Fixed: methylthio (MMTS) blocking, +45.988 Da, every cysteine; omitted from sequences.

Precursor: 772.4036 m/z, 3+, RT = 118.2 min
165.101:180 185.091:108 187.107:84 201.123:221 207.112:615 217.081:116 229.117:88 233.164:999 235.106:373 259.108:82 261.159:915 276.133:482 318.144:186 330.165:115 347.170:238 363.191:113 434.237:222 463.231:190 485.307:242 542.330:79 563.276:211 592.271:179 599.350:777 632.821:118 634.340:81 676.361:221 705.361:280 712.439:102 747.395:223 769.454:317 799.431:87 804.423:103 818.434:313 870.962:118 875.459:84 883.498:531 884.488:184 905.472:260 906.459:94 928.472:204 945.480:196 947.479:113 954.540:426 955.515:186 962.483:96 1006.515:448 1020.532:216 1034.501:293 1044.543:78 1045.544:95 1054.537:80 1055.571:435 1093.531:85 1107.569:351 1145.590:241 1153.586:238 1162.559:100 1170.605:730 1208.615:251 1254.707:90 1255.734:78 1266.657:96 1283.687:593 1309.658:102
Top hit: FQALDTGDNVGGALRVPGAISEK
Probability: 0.90
Runners-up: none
Monoisotopic mass: 2314.1917 Da | Precursor error: -1.2 ppm | Cleavages seen: 8 of 22 | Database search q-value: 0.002 | From protein: Ribosome assembly protein 4 (RSA4, P25382) | Residues: 36-58 | Precursor neutral mass: 2314.189 Da | Residues whose order the peaks leave open: F1-Q2, T6-V10, G12-I20, E22-K23
Fragment assignments:
259.108  b2-NH3+
276.133  b2+
347.170  b3+
363.191  y3+
599.350  y12++
870.962  y18++
928.472  y19++
1020.532  b21++
1254.707  y13+
Likely also present: SFTTTTTVLENMAK (2+, m/z 772.39): b2+ 235.106, y4+ 463.231, y5+ 592.271, y6+ 705.361, y7+ 804.423, y8+ 905.472, y9+ 1006.515, y10+ 1107.569, y11+ 1208.615, y12+ 1309.658

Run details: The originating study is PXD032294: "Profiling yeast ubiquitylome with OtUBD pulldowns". organism=Saccharomyces cerevisiae. The sample: material: whole cell lysate, affinity pulldown eluate; medium: YPD; time: mid-exponential phase. Proteolysis: trypsin. MS/MS acquired on Q Exactive.